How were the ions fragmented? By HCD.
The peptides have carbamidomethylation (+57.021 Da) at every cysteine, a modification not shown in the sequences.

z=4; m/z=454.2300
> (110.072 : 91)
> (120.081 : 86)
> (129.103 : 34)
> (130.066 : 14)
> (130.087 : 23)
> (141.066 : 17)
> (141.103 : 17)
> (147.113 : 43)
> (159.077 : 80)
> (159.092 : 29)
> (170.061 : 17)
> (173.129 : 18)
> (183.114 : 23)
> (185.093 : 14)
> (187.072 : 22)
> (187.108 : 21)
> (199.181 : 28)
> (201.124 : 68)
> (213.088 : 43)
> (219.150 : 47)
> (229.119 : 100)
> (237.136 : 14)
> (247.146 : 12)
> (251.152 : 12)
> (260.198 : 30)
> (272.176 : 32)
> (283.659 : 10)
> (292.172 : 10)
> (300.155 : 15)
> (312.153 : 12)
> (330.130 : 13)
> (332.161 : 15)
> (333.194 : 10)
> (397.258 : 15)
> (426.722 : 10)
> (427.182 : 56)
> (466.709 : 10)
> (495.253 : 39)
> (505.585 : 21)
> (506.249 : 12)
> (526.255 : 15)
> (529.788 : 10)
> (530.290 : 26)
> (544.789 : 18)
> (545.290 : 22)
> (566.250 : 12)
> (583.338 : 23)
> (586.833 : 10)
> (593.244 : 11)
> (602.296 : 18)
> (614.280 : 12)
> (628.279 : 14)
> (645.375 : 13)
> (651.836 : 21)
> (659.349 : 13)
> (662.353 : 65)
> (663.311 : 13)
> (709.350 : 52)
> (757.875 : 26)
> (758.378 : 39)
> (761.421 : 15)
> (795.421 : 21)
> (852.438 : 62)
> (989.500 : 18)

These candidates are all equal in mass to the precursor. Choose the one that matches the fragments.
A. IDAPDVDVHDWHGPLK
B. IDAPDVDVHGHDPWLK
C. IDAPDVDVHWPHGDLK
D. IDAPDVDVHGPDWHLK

Option D.

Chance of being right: 0.99
Assignments:
- y1 +K, 147.113
- y2 +L, 260.198
- y3 +H, 397.258
- y4 +W, 583.338
- y4++, 292.172
- y6 +PD, 795.421
- y7 +G, 852.438
- y7++, 426.722
- y8 +H, 989.500
- y8++, 495.253
- y9++ +V, 544.789
- y10++ +D, 602.296
- y11++ +V, 651.836
- y12++ +D, 709.350
- y13++ +P, 757.875
- y13+++, 505.585
- b2 +ID, 229.119
- b3 +A, 300.155
- y1-H2O, 129.103
- y1-NH3, 130.087
- y4-NH3++, 283.659
- a2, 201.124
- int DA-CO, 159.077
- int PD-CO, 185.093
- int DA, 187.072
- int PD, 213.088
- int VH, 237.136
- int HL, 251.152
- int DVD, 330.130
- int PDVD, 427.182
- int PDVDV, 526.255
- int PDVDVH, 663.311
- H immonium, 110.072
- W immonium, 159.092
- y9++ isotope, 545.290
- y13++ isotope, 758.378